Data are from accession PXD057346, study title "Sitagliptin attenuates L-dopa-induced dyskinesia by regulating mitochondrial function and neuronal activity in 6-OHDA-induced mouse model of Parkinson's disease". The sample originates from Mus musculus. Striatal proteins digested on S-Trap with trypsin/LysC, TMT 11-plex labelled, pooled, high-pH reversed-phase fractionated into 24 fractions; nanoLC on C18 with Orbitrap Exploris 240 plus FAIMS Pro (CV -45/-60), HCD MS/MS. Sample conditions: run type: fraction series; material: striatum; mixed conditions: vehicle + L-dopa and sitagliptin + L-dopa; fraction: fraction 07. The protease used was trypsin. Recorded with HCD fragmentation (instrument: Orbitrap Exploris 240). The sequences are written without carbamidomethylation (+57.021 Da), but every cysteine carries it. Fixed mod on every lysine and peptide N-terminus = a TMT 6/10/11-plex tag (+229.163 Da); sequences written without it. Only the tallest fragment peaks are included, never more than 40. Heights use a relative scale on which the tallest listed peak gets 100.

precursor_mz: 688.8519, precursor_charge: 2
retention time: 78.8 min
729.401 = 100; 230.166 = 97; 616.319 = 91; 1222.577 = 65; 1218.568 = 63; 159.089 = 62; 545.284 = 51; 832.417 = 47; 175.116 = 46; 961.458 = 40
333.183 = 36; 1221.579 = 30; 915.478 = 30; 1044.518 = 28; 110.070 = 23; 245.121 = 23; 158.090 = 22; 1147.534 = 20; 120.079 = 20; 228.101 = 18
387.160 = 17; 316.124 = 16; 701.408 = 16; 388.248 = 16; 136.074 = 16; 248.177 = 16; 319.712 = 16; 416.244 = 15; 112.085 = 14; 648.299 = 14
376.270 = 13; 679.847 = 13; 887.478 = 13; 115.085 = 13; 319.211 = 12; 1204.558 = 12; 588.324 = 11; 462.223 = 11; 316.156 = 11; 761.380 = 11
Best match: WEAIWEASR
P(correct): 99%
PTMs: only the fixed ones; Error: -14.1 ppm; Matched intensity: 72%; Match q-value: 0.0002; Stretches of unproven order: A7-S8
Fragment assignments: 112.085 = imm R-NH3, 158.090 = y1-NH3, 159.089 = imm W, 175.116 = y1, 230.166 = whole tag, 245.121 = y2-NH3, 316.124 = WE internal, 316.156 = y3-NH3, 333.183 = y3, 387.160 = WEA internal, 388.248 = a1, 416.244 = b1, 462.223 = y4, 545.284 = b2, 588.324 = a3, 616.319 = b3, 648.299 = y5, 679.847 = precursor-H2O++, 701.408 = a4, 729.401 = b4, 761.380 = y6, 832.417 = y7, 887.478 = a5, 915.478 = b5, 961.458 = y8, 1044.518 = b6